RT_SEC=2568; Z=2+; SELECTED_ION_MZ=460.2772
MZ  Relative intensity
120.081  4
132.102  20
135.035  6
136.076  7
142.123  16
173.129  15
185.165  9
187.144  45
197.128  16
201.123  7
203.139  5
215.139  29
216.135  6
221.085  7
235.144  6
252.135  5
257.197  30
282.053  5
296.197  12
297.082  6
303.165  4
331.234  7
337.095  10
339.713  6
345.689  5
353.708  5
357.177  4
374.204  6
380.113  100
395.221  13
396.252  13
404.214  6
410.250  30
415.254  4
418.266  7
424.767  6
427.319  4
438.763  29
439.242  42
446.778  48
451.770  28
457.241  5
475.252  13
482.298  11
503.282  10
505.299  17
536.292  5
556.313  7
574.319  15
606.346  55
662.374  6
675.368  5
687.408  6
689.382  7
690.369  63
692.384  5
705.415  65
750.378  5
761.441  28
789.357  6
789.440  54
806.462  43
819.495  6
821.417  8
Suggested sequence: ITVTSSKAL
Estimated confidence: 0.99
Molecular formula: C40H74N10O14; Explained intensity: 40%; Backbone bonds with an ion: 8 of 8; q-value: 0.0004; Protein's organism: Homo sapiens; Neutral mass: 918.540 Da
Assignments: 132.10 [y1+], 203.14 [y2+], 331.23 [y3+], 418.27 [y4+], 505.30 [y5+], 606.35 [y6+], 705.42 [y7+], 806.46 [y8+], 215.14 [b2+], 415.25 [b4+], 201.12 [y4-NH3++], 687.41 [y7-H2O+], 789.44 [y8-NH3+], 395.22 [y8-NH3++], 197.13 [b2-H2O+], 296.20 [b3-H2O+], 187.14 [a2+], 216.14 [int(SK)], 303.17 [int(SSK)], 374.20 [int(SSKA)], 404.21 [int(TSSK)]

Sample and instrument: The sample was prepared from Homo sapiens. Sample details: material: primary tumor tissue (colon); clinical group: colorectal adenocarcinoma; extract: HLA class I peptides (W6/32 immunoprecipitation). No protease step here; the peptides were measured undigested. These spectra were measured on Orbitrap Ascend.